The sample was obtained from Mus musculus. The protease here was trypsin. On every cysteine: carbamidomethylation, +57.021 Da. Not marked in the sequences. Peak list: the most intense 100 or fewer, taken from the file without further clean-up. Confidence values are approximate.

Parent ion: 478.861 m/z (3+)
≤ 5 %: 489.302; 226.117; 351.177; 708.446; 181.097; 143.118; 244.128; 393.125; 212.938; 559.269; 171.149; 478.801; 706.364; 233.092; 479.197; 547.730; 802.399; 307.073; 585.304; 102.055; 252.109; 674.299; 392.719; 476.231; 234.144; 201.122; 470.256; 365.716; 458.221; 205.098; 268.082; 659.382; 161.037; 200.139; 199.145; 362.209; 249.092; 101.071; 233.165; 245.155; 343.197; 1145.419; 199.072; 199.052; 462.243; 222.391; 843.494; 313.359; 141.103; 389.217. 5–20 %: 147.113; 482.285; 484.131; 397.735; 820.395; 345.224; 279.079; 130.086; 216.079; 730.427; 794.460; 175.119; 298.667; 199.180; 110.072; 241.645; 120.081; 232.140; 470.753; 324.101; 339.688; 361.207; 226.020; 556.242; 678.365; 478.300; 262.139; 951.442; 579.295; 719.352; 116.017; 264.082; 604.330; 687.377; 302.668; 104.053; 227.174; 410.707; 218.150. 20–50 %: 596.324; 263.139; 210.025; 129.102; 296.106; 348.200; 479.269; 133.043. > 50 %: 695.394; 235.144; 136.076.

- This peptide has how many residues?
  Length: 11 residues.

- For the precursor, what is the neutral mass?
  Evaluating 3 × (m/z − 1.00728) gives 1433.561 Da.

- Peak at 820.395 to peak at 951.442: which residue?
  Observed 131.047, residue mass 131.040, matched to methionine (M).

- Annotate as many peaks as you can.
  147.11,y1 +K
262.14,y2 +D
361.21,y3 +V
489.30,y4 +K
245.16,y4^2
604.33,y5 +D
302.67,y5^2
719.35,y6 +D
820.40,y7 +T
410.71,y7^2
951.44,y8 +M
476.23,y8^2
556.24,y9^2 +C
324.10,b2 +CY
484.13,b3 +C
129.10,y1-H2O
130.09,y1-NH3
244.13,y2-H2O
343.20,y3-H2O
351.18,y6-H2O^2
802.40,y7-H2O
547.73,y9-NH3^2
133.04,a1
296.11,a2
393.13,internal CMT
458.22,internal DDKV
104.05,imm M
136.08,imm Y

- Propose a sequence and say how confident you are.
  CYCMTDDKVDK [99%]
Likely interfering peptide: YVVNHLGR, charge 2, m/z 479.27; its peaks: y1 175.12, y2 232.14, b2 263.14, y3 345.22, b3 362.21, y4 482.29, y5 596.32, y6 695.39, y7 794.46